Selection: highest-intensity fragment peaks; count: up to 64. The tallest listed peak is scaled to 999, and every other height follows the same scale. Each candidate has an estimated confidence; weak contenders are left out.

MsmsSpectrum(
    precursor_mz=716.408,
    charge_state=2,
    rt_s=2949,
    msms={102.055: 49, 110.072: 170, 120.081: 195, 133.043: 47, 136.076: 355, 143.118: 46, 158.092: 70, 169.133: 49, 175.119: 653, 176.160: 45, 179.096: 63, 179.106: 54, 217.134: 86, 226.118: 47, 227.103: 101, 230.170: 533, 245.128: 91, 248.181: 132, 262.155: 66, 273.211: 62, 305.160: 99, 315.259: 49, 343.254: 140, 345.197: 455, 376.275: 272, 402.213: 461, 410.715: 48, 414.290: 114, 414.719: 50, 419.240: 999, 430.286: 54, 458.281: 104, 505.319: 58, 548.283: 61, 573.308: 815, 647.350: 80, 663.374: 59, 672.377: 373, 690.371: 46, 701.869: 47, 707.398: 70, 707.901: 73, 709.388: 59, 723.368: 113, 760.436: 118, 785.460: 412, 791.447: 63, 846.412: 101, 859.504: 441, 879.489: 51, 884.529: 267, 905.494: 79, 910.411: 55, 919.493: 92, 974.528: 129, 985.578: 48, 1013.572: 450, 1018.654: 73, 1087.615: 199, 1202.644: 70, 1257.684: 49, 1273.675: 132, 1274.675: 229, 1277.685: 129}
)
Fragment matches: 102.055 (immonium E), 120.081 (immonium F), 158.092 (y1-NH3), 175.119 (y1), 217.134 (internal-PF-CO), 227.103 (internal-EP), 230.170 (intact tag), 245.128 (internal-PF), 305.160 (y2-NH3), 345.197 (b1), 402.213 (y3-NH3), 419.240 (y3), 430.286 (a2), 458.281 (b2), 548.283 (y4), 573.308 (b3), 647.350 (y5), 672.377 (b4), 707.398 (parent-H2O++), 707.901 (parent-H2O++ isotope), 760.436 (y6), 785.460 (b5), 859.504 (y7), 884.529 (b6), 974.528 (y8), 985.578 (a7), 1013.572 (b7), 1087.615 (y9), 1257.684 (b9)
Ranking:
  [TMT6plex]-DLDVIVEPFR (prob. 0.99)
Elemental formula: C63[13C]4H107N14[15N]O19; Calculated mass: 1430.7972 Da; Explained intensity: 70%; Bonds covered: 8 of 9; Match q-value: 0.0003; Neutral mass: 1430.801 Da

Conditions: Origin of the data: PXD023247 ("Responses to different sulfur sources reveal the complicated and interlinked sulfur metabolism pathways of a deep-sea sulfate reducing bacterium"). Sample source (organism): Oceanidesulfovibrio marinus. The sample: run type: fraction series; strain: CS1; material: cells. The protease used was trypsin. Note that the data were acquired on Q Exactive Plus with HCD fragmentation.